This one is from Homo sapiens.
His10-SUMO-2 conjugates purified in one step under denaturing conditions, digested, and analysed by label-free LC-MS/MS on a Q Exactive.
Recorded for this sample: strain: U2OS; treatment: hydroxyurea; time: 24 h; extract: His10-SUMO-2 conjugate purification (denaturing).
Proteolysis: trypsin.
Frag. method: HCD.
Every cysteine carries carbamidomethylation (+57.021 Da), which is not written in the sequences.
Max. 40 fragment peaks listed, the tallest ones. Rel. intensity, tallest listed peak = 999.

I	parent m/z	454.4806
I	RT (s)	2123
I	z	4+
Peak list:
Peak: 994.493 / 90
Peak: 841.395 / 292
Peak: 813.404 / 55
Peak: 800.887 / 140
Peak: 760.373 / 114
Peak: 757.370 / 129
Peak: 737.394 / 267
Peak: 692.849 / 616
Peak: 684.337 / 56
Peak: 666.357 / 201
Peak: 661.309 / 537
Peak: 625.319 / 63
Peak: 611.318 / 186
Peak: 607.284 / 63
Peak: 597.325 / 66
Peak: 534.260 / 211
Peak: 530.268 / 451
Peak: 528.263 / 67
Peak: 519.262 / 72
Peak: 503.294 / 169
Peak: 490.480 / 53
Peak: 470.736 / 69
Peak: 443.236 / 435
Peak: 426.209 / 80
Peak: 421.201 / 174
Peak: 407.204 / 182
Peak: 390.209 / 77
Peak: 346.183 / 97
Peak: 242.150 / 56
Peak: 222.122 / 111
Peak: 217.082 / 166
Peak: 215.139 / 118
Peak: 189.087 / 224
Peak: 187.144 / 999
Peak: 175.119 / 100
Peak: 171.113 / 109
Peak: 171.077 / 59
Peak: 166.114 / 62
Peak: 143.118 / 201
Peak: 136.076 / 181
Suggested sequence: TLSEYARPHVMSPGNR (confident, 99%)
Modifications: none
Formula: C77H123N25O24S
Calculated mass: 1813.8894 Da
Matched intensity: 70%
Cleavages seen: 11 of 15
Protein: Atrophin-1 (ATN1, P54259)
Protein's organism: Homo sapiens
Order not shown by the fragments: T1-L2, A6-R7, P8-H9, G14-N15
Fragment annotation: [(136.076, "Y immonium"), (175.119, "y1"), (187.144, "a2"), (189.087, "int(SE-CO)"), (215.139, "b2"), (217.082, "int(SE)"), (222.122, "y4^2"), (346.183, "y3"), (426.209, "y4-NH3"), (443.236, "y4"), (519.262, "b9-H2O^2"), (528.263, "b9^2"), (530.268, "y5"), (534.260, "y14^3"), (611.318, "y11^2"), (661.309, "y6"), (684.337, "y12-NH3^2"), (692.849, "y12^2"), (757.370, "y13^2"), (760.373, "y7"), (800.887, "y14^2"), (994.493, "y9")]